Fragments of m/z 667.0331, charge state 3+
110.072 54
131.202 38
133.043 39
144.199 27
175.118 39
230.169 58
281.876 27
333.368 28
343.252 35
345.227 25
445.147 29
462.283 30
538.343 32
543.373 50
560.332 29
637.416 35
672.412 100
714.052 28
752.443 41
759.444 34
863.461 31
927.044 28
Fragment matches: 175.118 -> y1 +R | 538.343 -> y4 +LLH | 637.416 -> y5 +V | 752.443 -> y6 +D | 343.252 -> b1 +(+229.16)-L | 543.373 -> b3 +SL | 672.412 -> b4 +E | 759.444 -> b5 +S | 863.461 -> y7-NH3 | 110.072 -> immonium H | 133.043 -> immonium C(cam) | 230.169 -> cleaved tag
Peptide call: (+229.16)-LSLESC(+57.02)SLQDVLLHR
Probability: 99%
Modifications: a TMT 6/10/11-plex tag on the N-terminus and carbamidomethylation on C6
Theoretical neutral mass: 1998.0771 Da
Precursor mass error: +0.2 ppm
Cleavages seen: 8 of 14
Protein match: Dual serine/threonine and tyrosine protein kinase (DSTYK, Q6XUX3)
Precursor neutral mass: 1998.077 Da
Residues whose order the peaks leave open: S2-L3, C6-Q9, L12-H14

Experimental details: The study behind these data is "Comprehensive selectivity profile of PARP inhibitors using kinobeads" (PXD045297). The sample under study is from Homo sapiens. Lysate mix (HEK293, K-562, placenta, HepG2) incubated with kinobeads and inhibitor dose series (30 uM start, 5-fold dilution); TMT labelled, no offline fractionation, Orbitrap LC-MS/MS. Proteolytic enzyme: trypsin.